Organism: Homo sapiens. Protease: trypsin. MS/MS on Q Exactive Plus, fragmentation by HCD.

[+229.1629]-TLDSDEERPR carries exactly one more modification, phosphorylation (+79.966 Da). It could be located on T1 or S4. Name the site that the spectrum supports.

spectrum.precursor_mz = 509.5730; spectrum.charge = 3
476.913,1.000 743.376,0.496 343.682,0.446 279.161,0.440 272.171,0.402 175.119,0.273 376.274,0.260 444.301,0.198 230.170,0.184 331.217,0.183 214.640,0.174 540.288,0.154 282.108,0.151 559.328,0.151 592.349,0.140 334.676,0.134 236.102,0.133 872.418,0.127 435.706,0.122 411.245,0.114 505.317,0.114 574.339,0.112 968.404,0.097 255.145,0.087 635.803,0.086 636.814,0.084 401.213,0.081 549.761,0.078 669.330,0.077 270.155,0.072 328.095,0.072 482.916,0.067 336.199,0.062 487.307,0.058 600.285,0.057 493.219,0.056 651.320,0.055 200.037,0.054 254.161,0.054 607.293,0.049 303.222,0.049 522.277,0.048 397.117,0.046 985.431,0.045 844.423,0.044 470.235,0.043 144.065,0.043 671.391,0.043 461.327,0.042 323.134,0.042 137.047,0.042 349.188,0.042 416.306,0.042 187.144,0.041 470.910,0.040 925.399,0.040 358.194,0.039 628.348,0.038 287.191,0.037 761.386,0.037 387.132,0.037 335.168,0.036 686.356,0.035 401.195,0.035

The ion evidence from b1 at 331.217, b2 at 444.301 and b3 at 559.328 matches a modified S4 and not a modification on T1. The residue carrying it is S4: [+229.1629]-TLDS[+79.9663]DEERPR.

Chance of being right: 99%
Ion assignments: 476.913 (p-H3PO4+++); 743.376 (b5-H3PO4); 343.682 (y5++); 279.161 (y4++); 272.171 (y2); 175.119 (y1); 444.301 (b2); 230.170 (intact tag); 331.217 (b1); 214.640 (y3++); 540.288 (y4-NH3); 559.328 (b3); 334.676 (y5-H2O++); 872.418 (b6-H3PO4); 435.706 (y7-H3PO4++); 411.245 (y3-NH3); 255.145 (y2-NH3); 549.761 (y9-H3PO4++); 669.330 (y5-NH3); 270.155 (y4-H2O++); 493.219 (y8-H3PO4++); 254.161 (y2-H2O); 303.222 (a1); 985.431 (y8-H3PO4); 416.306 (a2); 628.348 (b4-H3PO4); 335.168 (y5-NH3++); 686.356 (y5); 401.195 (y6++)